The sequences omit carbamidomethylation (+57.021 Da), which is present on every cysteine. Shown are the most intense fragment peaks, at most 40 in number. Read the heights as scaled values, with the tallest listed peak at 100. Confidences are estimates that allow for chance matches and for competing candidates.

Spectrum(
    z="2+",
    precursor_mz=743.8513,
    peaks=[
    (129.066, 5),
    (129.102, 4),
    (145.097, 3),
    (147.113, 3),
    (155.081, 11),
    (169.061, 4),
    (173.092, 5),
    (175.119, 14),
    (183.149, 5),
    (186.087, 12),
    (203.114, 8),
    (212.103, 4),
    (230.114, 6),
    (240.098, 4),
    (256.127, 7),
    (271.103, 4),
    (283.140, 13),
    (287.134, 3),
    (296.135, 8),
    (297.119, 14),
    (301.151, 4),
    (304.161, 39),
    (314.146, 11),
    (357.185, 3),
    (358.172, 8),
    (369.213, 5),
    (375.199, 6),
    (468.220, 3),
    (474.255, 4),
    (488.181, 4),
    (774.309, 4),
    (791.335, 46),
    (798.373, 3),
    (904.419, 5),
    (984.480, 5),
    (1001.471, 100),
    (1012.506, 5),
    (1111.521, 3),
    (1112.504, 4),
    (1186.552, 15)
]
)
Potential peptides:
1. ATQGQPLPSGMDER	0.99
Modified residues: none
Formula: C60H99N19O23S
Theoretical neutral mass: 1485.6882 Da
Precursor mass error: -0.1 ppm
Matched intensity: 77%
Bonds covered: 8 of 13
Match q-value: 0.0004
Observed mass: 1485.688 Da
Order not shown by the fragments: A1-T2, P8-D12
Peak identities: a2 at 145.097, b2-H2O at 155.081, b2 at 173.092, y1 at 175.119, internal QG at 186.087, internal TQ-H2O at 212.103, internal TQ at 230.114, b3-H2O at 283.140, y2-NH3 at 287.134, b3 at 301.151, y2 at 304.161, internal QGQ at 314.146, b4 at 358.172, b5-H2O at 468.220, internal PSGMD at 488.181, y7-NH3 at 774.309, y7 at 791.335, y8 at 904.419, y9 at 1001.471, y10-H2O at 1111.521, y10-NH3 at 1112.504, y11 at 1186.552

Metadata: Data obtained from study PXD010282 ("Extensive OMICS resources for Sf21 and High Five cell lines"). The study covers Spodoptera frugiperda and Trichoplusia ni. The sample: strain: Sf21; material: cells; extract: tryptic peptides, high pH reversed-phase prefractionated; method: MaxQuant Andromeda peak list, HCD FTMS. Peptides were generated by digestion with trypsin. Processing: isotope clusters collapsed and converted to charge 1; other peaks left as measured.